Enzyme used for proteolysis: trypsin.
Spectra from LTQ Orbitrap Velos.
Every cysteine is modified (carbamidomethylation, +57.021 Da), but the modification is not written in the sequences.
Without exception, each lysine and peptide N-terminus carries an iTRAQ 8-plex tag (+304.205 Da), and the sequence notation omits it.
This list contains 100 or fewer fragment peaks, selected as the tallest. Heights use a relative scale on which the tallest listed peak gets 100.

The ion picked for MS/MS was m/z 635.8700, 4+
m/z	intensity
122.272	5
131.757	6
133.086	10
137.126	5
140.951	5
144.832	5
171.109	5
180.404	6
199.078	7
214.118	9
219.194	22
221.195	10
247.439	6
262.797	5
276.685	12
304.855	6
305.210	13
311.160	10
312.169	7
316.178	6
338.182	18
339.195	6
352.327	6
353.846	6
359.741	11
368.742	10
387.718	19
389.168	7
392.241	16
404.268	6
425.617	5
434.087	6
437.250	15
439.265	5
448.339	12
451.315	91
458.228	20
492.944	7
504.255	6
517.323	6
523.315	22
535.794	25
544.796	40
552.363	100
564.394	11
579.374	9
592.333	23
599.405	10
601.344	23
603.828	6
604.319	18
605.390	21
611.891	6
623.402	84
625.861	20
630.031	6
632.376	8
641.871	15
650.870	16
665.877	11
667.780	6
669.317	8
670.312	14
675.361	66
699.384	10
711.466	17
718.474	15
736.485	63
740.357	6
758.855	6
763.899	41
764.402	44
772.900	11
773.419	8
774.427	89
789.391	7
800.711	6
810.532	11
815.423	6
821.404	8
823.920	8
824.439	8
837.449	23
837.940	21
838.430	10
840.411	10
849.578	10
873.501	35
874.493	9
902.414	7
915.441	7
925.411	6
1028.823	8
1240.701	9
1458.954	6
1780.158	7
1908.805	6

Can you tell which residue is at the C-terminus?
K = lysine.

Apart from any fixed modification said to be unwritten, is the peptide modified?
None to report.

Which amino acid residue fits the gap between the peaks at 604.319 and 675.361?
The observed gap, 71.042, agrees with the residue mass of alanine (A), 71.037.

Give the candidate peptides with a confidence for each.
SPDAVVNTLVDEFILATK, 99%

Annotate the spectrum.
y1: 451.32
y2: 552.36
y2(2+): 276.69
y3: 623.40
y4: 736.49
y4(2+): 368.74
y5: 849.58
y8: 1240.70
b1: 392.24
b3: 604.32
b4: 675.36
b5: 774.43
b6: 873.50
y3-H2O: 605.39
y4-H2O: 718.47
y4-H2O(2+): 359.74
int. VN: 214.12
cleaved tag: 305.21

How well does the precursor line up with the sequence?
The calculated value is m/z 635.8662, and the resulting error is +5.9 ppm.

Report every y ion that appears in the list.
y1, y2, y3, y4, y5 and y8.